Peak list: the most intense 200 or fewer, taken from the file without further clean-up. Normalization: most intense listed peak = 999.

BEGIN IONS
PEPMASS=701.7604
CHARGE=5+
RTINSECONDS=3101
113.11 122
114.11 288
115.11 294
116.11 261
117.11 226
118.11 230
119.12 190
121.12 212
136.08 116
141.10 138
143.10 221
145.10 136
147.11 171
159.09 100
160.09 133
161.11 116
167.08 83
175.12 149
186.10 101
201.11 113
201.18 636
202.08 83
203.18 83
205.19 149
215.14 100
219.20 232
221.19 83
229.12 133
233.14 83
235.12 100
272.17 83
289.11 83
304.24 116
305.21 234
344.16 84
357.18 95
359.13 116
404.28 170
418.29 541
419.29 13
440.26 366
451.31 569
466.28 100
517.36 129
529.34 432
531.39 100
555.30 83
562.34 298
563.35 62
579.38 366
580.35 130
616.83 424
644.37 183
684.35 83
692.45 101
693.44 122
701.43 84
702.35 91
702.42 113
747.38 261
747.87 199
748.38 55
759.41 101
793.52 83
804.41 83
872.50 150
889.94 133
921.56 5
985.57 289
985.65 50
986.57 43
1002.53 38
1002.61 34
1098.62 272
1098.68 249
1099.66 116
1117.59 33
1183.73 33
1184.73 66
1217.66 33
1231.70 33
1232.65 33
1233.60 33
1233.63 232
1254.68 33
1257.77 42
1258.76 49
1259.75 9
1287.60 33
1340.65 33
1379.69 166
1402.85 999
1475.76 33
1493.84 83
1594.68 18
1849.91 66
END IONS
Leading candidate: [+304.2054]-RLLEDGEDFNLGDALDSSNSMQTIQK[+304.2054], probability 0.90
Modified residues: an iTRAQ 8-plex tag on the N-terminus and an iTRAQ 8-plex tag on K26 | Error: -0.2 ppm | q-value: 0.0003 | Protein match: Keratin, type I cytoskeletal 18 (KRT18, P05783) | Protein positions: 382-407 | Protein's organism: Homo sapiens | Observed mass: 3503.766 Da | Residues whose order the peaks leave open: R1-D5, G6-D8, L11-D13, L15-M21
Peak annotations:
m/z 113.11: reporter
m/z 114.11: reporter
m/z 115.11: reporter
m/z 116.11: reporter
m/z 117.11: reporter
m/z 118.11: reporter
m/z 119.12: reporter
m/z 121.12: reporter
m/z 289.11: int(SSN)
m/z 357.18: int(LGDA)
m/z 451.31: y1
m/z 466.28: b5^2
m/z 562.34: y2-NH3
m/z 579.38: y2
m/z 616.83: b8^2
m/z 692.45: y3
m/z 747.38: b10^2
m/z 793.52: y4
m/z 889.94: b13^2
m/z 921.56: y5
m/z 1232.65: b8
m/z 1287.60: y21^2
m/z 1379.69: b9
m/z 1475.76: b10-H2O
m/z 1849.91: b14

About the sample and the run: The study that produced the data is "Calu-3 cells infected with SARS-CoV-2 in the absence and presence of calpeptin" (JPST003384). Species sampled: Homo sapiens. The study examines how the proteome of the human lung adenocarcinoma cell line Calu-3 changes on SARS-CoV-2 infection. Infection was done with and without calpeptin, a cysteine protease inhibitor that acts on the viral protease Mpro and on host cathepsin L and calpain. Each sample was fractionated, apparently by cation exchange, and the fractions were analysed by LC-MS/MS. Experimental condition: strain: Calu-3; material: cells. The proteins underwent trypsin digestion. The instrument used was TripleTOF 5600.